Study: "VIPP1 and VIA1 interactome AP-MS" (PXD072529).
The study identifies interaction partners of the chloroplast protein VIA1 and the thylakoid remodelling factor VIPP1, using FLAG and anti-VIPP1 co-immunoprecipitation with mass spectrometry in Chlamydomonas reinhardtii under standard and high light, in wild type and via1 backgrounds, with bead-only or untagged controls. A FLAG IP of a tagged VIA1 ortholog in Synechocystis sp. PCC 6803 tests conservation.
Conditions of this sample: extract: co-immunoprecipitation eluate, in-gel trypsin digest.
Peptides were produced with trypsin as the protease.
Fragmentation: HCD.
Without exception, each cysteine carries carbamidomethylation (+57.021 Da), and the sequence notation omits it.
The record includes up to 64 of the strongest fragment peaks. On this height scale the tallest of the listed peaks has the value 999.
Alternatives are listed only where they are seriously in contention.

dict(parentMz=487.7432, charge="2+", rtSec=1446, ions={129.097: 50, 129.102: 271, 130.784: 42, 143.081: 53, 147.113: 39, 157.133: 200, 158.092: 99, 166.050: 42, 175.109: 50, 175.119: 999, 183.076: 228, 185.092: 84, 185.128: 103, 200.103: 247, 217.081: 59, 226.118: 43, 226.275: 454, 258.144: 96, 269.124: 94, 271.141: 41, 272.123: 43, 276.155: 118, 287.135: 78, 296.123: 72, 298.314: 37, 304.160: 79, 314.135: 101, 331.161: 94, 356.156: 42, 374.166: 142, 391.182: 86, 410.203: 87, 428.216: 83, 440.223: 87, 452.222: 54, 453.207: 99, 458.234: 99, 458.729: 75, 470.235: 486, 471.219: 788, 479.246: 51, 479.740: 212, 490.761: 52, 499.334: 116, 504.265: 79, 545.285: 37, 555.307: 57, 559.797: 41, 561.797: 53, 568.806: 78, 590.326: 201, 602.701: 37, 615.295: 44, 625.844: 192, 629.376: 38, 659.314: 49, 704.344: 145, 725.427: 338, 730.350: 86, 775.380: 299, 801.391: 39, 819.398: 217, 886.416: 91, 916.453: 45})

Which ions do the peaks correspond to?
129.102 y1-H2O | 147.113 y1 | 183.076 b2-NH3 | 200.103 b2 | 258.144 y2-H2O | 271.141 b3 | 272.123 int(AAE) | 276.155 y2 | 391.182 y3 | 452.222 y8²⁺ | 453.207 b5-H2O | 471.219 b5 | 504.265 y4 | 615.295 y5-H2O | 704.344 y6 | 775.380 y7 | 886.416 y8-NH3

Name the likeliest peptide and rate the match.
AQAAEIDEK (0.99)

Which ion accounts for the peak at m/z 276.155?
At m/z 276.155: y2, corresponding to the last 2 residues (EK), charge 1+.